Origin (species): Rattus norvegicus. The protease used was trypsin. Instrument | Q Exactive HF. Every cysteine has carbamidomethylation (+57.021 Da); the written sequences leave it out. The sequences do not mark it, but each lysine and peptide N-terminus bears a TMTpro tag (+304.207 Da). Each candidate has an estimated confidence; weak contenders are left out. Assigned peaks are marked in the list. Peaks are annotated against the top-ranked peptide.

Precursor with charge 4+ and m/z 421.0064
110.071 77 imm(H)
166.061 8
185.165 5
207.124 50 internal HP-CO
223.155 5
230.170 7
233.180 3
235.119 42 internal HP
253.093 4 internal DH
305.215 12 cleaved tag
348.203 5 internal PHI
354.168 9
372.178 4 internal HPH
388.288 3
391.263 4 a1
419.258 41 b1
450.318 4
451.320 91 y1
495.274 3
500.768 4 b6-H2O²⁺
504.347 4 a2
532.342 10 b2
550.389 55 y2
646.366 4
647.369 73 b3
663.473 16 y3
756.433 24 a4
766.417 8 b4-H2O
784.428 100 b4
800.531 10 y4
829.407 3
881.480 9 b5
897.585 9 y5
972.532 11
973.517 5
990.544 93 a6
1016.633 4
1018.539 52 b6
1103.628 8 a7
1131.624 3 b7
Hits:
1. NLDHPHIVK [almost certain, 99%]
PTMs: only the fixed ones | Elemental formula: C64[13C]14H127N17[15N]4O19 | Calculated mass: 1679.9968 Da | Precursor error: -0.2 ppm | Backbone bonds with an ion: 8 of 8 | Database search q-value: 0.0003 | Protein's organism: Rattus norvegicus | Precursor neutral mass: 1679.996 Da | Stretches of unproven order: none